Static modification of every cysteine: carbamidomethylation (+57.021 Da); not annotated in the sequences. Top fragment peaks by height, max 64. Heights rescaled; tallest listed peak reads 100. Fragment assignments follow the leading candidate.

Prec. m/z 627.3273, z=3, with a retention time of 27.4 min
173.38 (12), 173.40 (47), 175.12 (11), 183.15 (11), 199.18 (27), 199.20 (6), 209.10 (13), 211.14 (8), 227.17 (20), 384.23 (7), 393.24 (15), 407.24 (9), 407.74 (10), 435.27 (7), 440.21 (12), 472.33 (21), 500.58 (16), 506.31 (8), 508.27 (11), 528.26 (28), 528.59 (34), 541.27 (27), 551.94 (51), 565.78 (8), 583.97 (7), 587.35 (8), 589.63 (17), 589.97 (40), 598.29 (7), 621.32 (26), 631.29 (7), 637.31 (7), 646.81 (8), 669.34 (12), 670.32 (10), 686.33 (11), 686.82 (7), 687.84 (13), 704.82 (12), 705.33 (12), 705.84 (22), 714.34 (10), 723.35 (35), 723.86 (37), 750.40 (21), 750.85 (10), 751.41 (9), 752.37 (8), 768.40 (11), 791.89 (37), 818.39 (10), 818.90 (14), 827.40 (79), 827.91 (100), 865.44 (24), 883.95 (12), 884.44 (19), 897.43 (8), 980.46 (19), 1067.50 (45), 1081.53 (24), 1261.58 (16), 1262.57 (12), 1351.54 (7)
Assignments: {"y1": 175.12, "a2": 199.18, "AH internal": 209.10, "b2": 227.17, "b8(2+)": 407.24, "b4": 435.27, "y4": 472.33, "b5": 506.31, "b10(2+)": 508.27, "y14(3+)": 528.26, "y14(3+)+i": 528.59, "y15(3+)": 551.94, "b11(2+)": 565.78, "y5": 587.35, "y16(3+)": 589.63, "p-H2O(3+)": 621.32, "y11(2+)": 631.29, "y12(2+)": 687.84, "b13(2+)": 704.82, "y13-H2O(2+)": 714.34, "y13(2+)": 723.35, "y13(2+)+i": 723.86, "b14-H2O(2+)": 752.37, "y14(2+)": 791.89, "y15-H2O(2+)": 818.39, "y15-NH3(2+)": 818.90, "y15(2+)": 827.40, "y15(2+)+i": 827.91, "y7": 865.44, "y16(2+)": 883.95, "y16(2+)+i": 884.44, "y8": 980.46, "y9": 1067.50, "y11": 1261.58}
Proposed peptides:
  ILAHAIGHSDDYDLALR (prob. 99%)
Elemental formula: C83H130N24O26
Precursor mass error: +0.7 ppm
Organism: Ferrimicrobium acidiphilum
Precursor neutral mass: 1878.960 Da
Termini: one end was not made by the enzyme

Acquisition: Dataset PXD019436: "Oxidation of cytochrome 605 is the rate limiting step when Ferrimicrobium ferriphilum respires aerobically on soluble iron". Sample source (organism): Ferrimicrobium acidiphilum DSM 19497. The digestion used trypsin. Fragmentation by HCD; spectra measured on Orbitrap Fusion.